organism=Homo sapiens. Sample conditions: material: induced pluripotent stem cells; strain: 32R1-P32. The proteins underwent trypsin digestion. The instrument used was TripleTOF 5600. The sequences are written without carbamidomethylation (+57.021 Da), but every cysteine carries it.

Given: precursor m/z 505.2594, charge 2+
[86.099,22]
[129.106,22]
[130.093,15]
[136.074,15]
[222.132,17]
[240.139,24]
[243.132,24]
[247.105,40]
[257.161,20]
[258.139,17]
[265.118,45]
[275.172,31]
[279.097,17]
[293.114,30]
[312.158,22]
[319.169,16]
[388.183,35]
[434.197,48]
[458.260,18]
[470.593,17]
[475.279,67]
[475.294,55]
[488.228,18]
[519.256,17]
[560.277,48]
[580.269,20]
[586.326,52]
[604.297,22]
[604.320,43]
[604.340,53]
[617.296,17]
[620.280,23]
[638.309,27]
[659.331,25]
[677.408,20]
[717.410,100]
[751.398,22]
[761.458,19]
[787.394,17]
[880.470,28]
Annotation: 717.410 y6, 475.294 y4, 586.326 y5-H2O, 265.118 a2, 604.320 y5, 388.183 b3-H2O, 275.172 y2, 293.114 b2, 880.470 y7, 86.099 immonium L/I, 257.161 y2-H2O, 458.260 y4-NH3, 136.074 immonium Y
Possible peptides:
1. EYLESLQK (prob. 99%)
PTMs: none
Elemental formula: C45H72N10O16
Precursor error: -8.4 ppm
Intensity explained: 42%
Bonds covered: 5 of 7
From protein: Cell division cycle-associated 7-like protein (CDCA7L, Q96GN5)
Location: 441-448
Species: Homo sapiens
Measured neutral mass: 1008.504 Da
Residues whose order the peaks leave open: S5-L6, Q7-K8